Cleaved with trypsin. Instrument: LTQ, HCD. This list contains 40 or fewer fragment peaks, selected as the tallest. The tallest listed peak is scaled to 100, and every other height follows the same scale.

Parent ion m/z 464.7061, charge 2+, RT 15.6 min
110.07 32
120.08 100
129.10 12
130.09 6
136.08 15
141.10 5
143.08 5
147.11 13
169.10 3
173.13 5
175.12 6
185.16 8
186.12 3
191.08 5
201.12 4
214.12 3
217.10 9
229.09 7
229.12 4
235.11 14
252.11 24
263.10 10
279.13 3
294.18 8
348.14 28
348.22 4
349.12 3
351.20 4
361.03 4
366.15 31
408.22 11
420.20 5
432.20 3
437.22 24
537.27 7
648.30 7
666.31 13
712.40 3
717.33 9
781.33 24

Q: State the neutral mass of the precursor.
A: Result 927.398 Da; calc: (m/z − 1.00728) × 2.

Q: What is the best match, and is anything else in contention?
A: FDEEGGFK
Match probability: 0.99

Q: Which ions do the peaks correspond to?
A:
120.08 imm. F
781.33 y7
235.11 a2
666.31 y6
147.11 y1
129.10 y1-H2O
408.22 y4
263.10 b2
294.18 y2
648.30 y6-H2O
537.27 y5
130.09 y1-NH3
351.20 y3

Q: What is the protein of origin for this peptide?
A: DNA-directed RNA polymerase II subunit RPB1 (NRPB1, P18616), residues 1313 to 1320 (not unique: other genes encoding it, 1).

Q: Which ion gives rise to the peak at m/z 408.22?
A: Assignment for m/z 408.22: y4, i.e. the last 4 residues (GGFK), charge 1+.

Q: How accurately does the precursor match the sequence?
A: That is an error of +0.3 ppm, since the calculated m/z is 464.7060.

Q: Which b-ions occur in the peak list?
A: b2.